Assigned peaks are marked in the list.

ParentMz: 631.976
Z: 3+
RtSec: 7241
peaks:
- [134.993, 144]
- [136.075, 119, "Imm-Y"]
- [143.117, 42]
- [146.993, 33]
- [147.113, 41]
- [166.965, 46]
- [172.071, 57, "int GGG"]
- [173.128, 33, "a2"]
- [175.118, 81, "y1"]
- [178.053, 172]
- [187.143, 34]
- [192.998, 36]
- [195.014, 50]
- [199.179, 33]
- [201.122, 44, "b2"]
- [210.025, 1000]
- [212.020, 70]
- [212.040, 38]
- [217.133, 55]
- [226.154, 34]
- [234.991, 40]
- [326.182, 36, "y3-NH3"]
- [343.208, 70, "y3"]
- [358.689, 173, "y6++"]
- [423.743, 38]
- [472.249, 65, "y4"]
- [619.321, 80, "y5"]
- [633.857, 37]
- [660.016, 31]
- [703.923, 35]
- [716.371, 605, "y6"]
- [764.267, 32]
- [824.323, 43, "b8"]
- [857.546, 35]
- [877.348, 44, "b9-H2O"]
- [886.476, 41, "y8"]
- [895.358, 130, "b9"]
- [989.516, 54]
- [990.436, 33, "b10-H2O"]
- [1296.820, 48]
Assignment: LSYC(cam)GGGEALAVPFEPAR
Probability: 0.99
Molecular formula: C84H128N22O26S
Cleavages seen: 9 of 17
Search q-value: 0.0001
Source protein: UPF0598 protein C8orf82 (C8orf82, Q6P1X6)
Measured neutral mass: 1892.906 Da

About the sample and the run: The study covers Homo sapiens and Mus musculus. The sample was digested using trypsin. Recorded on Q Exactive.